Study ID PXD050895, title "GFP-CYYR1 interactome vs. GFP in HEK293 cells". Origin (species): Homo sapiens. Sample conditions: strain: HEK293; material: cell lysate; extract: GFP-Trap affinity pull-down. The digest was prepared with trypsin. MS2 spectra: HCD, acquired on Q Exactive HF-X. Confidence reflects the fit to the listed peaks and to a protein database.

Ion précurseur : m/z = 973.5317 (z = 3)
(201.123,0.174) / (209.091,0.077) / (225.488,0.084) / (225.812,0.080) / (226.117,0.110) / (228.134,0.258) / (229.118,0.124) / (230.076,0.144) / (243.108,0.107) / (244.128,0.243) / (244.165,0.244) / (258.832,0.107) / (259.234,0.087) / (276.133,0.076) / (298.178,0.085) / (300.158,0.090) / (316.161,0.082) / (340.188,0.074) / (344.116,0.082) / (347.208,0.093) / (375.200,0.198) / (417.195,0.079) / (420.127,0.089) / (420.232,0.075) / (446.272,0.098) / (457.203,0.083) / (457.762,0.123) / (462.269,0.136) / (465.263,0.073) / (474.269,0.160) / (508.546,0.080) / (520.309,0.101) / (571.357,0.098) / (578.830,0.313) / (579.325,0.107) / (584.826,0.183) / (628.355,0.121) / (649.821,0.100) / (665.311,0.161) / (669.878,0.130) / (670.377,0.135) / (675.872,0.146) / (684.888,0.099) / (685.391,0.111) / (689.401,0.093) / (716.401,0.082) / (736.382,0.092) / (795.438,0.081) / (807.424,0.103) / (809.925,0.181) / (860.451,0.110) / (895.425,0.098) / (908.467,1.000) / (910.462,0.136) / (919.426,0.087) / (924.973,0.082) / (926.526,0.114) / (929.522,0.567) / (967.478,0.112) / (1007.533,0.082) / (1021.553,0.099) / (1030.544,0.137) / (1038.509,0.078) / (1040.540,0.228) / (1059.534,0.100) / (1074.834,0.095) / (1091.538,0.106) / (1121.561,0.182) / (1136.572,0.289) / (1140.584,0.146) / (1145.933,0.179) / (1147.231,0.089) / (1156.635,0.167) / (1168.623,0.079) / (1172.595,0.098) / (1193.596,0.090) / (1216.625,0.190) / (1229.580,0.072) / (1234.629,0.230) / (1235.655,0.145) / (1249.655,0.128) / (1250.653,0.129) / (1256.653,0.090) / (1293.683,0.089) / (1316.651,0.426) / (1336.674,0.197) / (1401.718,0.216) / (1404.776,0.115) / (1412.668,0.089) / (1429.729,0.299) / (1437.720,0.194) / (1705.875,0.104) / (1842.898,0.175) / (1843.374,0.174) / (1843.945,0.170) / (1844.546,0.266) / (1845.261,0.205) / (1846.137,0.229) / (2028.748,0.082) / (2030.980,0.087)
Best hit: VGAFVNKPINQVTLTSLDIPFAMFAPK [0.99]
Mods: none
Theoretical neutral mass: 2917.5776 Da
Precursor mass error: -1.5 ppm
Intensity explained: 31%
Backbone bonds with an ion: 14 of 26
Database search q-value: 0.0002
Protein: Autophagy-related protein 13 (ATG13, O75143)
Organism: Homo sapiens
Precursor neutral mass: 2917.573 Da
What each peak is: y2 = 244.17; y4 = 462.27; y8 = 908.47; y9 = 1021.55; y10 = 1136.57; y11 = 1249.66; y12 = 1336.67; y13 = 1437.72; b3 = 228.13; b4 = 375.20; b5 = 474.27; b7 = 716.40; b11++ = 584.83; b13++ = 684.89; y3-NH3 = 298.18; b8-H2O = 795.44; b13-H2O++ = 675.87; b24-H2O++ = 1293.68; a4 = 347.21; a5 = 446.27; GAF internal = 276.13; PFA internal = 316.16; TSLD internal = 417.20; PFAMFA internal = 665.31; b13++ M+1 = 685.39; y11 M+1 = 1250.65